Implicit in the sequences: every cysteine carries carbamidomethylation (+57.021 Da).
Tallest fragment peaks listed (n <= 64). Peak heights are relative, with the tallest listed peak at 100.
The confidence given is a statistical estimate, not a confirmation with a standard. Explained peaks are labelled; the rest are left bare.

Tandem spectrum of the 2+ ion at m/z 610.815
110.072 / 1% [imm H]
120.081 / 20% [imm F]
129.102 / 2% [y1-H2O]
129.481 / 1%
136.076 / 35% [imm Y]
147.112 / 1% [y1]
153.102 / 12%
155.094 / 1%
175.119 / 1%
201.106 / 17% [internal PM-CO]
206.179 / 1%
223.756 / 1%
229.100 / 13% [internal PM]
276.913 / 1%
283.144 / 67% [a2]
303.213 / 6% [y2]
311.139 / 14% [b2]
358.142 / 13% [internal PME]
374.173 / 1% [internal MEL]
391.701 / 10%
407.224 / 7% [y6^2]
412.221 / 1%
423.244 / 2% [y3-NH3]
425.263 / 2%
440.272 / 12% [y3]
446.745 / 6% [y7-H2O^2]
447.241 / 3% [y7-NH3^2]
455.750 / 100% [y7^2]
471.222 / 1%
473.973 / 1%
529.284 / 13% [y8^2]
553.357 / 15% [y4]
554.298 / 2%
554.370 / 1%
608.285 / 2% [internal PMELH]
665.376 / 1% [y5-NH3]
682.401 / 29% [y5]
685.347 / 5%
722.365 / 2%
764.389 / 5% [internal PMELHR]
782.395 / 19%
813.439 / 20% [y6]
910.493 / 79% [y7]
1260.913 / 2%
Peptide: YFPMELHRK
Confidence: almost certain
Also possible: none
Chemical formula: C57H85N15O13S; Matched intensity: 88%; Bond coverage: 8 of 8; Protein: Heme oxygenase 2 (HMOX2, P30519); Protein positions: 98-106; Order not fixed by the main ion series: none

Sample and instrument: The biological source of the sample is Homo sapiens. MS2 fragmentation method: HCD.